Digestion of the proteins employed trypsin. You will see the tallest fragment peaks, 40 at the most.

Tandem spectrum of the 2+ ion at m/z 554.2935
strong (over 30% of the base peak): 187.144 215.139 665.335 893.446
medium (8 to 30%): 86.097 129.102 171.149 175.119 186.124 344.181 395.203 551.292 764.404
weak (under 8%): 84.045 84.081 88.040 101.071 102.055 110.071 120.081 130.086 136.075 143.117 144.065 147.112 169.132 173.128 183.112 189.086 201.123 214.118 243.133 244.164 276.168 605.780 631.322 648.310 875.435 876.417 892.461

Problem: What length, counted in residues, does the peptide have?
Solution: Number of residues: 10.

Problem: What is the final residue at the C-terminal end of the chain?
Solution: Arginine (R).

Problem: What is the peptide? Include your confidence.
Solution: TLEVNGVGYR 0.99

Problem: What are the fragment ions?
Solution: 175.119 y1, 395.203 y3, 551.292 y5, 665.335 y6, 764.404 y7, 893.446 y8, 215.139 b2, 344.181 b3, 648.310 y6-NH3, 875.435 y8-H2O, 876.417 y8-NH3, 187.144 a2, 186.124 int(VN-CO), 214.118 int(VN), 243.133 int(LE), 84.045 immonium E-H2O, 86.097 immonium L/I, 102.055 immonium E, 136.075 immonium Y

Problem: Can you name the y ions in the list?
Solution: y1, y3, y5, y6, y7 and y8.

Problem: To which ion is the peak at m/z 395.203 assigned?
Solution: Ion: y3. m/z: 395.203. Corresponds to the last 3 residues (GYR), charge 1+.

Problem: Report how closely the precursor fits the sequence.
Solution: The m/z calculates to 554.2933, so the error is +0.4 ppm.

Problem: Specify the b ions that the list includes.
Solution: b2 and b3.